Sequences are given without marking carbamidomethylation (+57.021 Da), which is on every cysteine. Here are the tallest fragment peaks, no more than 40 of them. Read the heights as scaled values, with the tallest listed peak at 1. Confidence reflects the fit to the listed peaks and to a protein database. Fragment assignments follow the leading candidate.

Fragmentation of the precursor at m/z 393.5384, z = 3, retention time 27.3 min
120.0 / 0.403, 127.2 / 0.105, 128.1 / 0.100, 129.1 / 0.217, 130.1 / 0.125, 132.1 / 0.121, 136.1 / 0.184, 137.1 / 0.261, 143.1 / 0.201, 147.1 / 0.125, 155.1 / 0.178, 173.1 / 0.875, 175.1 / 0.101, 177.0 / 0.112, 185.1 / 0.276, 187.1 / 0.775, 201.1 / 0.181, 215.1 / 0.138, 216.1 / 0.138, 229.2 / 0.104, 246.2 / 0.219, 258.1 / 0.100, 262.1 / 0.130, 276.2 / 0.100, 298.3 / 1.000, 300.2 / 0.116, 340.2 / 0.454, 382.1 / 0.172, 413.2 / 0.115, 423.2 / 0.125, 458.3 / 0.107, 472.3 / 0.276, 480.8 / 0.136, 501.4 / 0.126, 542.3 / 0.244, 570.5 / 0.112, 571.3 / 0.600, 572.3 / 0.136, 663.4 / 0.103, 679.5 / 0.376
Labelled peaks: 173.1 a2, 185.1 y1, 201.1 b2, 298.3 y2, 340.2 y5(2+), 413.2 y3, 542.3 y4, 679.5 y5
Suggested sequence: SIEAVHEDIR(+10)
Assignment confidence: firm, 99%
Theoretical neutral mass: 1177.5967 Da
Explained intensity: 37%
Precursor neutral mass: 1177.593 Da
Order not shown by the fragments: S1-I2, E3-V5

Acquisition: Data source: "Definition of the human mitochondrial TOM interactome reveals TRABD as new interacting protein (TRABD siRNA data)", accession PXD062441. The sample under study is from Homo sapiens. Conditions of this sample: strain: HEK293 Flp-In T-REx; material: whole cell lysate; medium: SILAC DMEM high glucose with 10% dialyzed FBS; time: 72 h after siRNA transfection; silac mix: TRABD siRNA versus non-targeting siRNA. Enzyme used for proteolysis: trypsin. Acquired on Orbitrap Ascend with HCD. The fragment scans are low resolution (about ±0.5 m/z).